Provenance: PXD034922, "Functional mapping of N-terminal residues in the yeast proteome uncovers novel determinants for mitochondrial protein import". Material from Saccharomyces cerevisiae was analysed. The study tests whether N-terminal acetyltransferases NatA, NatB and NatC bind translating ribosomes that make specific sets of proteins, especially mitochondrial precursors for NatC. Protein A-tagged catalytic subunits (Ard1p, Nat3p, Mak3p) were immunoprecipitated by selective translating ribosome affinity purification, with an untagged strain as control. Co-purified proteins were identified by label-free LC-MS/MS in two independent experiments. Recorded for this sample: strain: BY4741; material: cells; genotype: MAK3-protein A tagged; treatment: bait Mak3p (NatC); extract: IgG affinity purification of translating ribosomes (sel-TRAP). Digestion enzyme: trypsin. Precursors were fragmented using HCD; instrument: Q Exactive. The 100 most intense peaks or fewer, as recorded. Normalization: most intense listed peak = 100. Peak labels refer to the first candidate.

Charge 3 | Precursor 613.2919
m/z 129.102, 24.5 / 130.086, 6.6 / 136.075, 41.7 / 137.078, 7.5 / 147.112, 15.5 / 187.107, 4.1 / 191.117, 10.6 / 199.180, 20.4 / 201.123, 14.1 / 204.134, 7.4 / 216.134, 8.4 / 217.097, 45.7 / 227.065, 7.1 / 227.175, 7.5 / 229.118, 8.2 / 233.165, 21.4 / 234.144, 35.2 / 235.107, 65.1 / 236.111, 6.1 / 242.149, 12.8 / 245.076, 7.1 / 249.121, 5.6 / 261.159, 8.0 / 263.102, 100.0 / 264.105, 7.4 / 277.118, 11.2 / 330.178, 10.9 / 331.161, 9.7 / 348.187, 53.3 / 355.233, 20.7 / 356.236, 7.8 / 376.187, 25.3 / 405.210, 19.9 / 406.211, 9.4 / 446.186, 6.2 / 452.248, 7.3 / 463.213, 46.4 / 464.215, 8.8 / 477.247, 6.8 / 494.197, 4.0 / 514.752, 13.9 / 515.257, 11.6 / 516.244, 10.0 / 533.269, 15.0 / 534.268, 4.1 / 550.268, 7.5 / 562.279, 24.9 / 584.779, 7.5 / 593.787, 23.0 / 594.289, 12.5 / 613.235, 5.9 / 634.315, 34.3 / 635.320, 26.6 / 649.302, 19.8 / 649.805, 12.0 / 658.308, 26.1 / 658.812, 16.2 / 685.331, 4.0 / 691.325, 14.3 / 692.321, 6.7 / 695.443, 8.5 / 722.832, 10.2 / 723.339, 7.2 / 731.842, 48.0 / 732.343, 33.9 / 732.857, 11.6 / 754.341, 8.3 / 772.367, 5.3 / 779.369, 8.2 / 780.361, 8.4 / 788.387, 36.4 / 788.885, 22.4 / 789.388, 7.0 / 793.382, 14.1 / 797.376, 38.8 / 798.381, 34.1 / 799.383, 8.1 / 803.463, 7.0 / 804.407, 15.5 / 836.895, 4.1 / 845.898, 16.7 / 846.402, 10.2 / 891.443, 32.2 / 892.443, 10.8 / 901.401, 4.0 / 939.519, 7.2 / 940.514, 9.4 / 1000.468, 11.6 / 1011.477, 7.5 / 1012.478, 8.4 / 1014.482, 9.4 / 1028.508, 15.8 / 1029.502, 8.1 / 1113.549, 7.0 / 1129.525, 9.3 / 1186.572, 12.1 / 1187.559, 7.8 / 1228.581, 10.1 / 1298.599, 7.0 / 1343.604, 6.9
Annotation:
y1 147.11
y2 234.14
y3 348.19
y4 463.21
y5 562.28
y6 691.33
y7 804.41
y8 891.44
y9 1028.51
y9++ 514.75
y11 1186.57
y11++ 593.79
y12++ 658.31
y13++ 731.84
y14++ 788.39
y15++ 845.90
b2 263.10
b3 376.19
y1-H2O 129.10
y1-NH3 130.09
y2-H2O 216.13
y3-H2O 330.18
y3-NH3 331.16
y4-NH3 446.19
y9-NH3 1011.48
y11-H2O++ 584.78
y12-H2O++ 649.30
y13-H2O++ 722.83
y15-H2O++ 836.90
b10-H2O 1129.53
a2 235.11
int(SL) 201.12
int(DL) 229.12
int(LF-CO) 233.17
int(FE-CO) 249.12
int(LF) 261.16
int(FE) 277.12
a2 iso1 236.11
b2 iso1 264.11
y4 iso1 464.22
y9++ iso1 515.26
y11++ iso1 594.29
y12-H2O++ iso1 649.81
y12++ iso1 658.81
y13-H2O++ iso1 723.34
y13++ iso1 732.34
y14++ iso1 788.89
y14++ iso2 789.39
y15++ iso1 846.40
y8 iso1 892.44
y9-NH3 iso1 1012.48
Leading candidate: FDLFEGTHSLEVN[+0.9840]NSK (very high, 98%)
Modified residues: deamidation on N13
Elemental formula: C81H120N20O29
Error: +0.5 ppm
Bond coverage: 14 of 15
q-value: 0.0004
Protein match: N-alpha-acetyltransferase 35, NatC auxiliary subunit (MAK10, Q02197)
Location: 44-59
Protein's organism: Saccharomyces cerevisiae
Observed mass: 1836.854 Da
Order not shown by the fragments: G6-T7